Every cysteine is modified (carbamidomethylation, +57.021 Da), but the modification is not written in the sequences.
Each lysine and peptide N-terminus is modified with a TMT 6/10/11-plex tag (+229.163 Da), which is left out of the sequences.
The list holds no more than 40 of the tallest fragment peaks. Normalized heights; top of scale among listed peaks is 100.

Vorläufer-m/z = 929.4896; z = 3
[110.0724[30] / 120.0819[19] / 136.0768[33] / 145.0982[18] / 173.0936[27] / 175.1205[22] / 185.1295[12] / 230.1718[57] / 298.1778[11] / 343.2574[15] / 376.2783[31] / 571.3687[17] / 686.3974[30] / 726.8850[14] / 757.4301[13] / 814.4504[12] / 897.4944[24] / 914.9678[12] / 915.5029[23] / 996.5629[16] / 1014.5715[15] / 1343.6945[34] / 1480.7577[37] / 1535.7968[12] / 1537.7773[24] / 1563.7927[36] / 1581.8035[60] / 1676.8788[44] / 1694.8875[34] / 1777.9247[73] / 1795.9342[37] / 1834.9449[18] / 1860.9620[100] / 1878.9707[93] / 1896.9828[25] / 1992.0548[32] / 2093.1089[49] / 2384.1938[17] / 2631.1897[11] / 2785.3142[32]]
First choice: LLDDAGTVVDDHTLTTITASDLLAS
Reliability: near certain
Chemical formula: C117[13C]4H201N28[15N]O45
Precursor error: +1.2 ppm
Bonds covered: 14 of 24
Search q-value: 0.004
Taxon: Cupriavidus necator
Specificity: one end was not made by the enzyme
Assigned peaks:
b16-H2O+: 1878.9707
b15-H2O+: 1777.9247
b13+: 1581.8035
whole tag: 230.1718
b18-H2O+: 2093.1089
b14-H2O+: 1676.8788
b15+: 1795.9342
b12+: 1480.7577
b13-H2O+: 1563.7927
b14+: 1694.8875
b11+: 1343.6945
b17-H2O+: 1992.0548
b4+: 686.3974
imm. H: 110.0724
internal-TA: 173.0936
b16+: 1896.9828
b7-H2O+: 897.4944
b7+: 915.5029
internal-TA-CO: 145.0982
b21+: 2384.1938
b3+: 571.3687
b8-H2O+: 996.5629
b8+: 1014.5715
b1+: 343.2574
b5+: 757.4301
b6+: 814.4504
internal-LA: 185.1295

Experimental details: The sample under study is from Cupriavidus necator H16. The sample: strain: H16; material: cells. Protease: trypsin. The peptides were measured on Q Exactive. These are deconvoluted peaks, so an ion of higher charge, the precursor included, can appear at its 1+ m/z.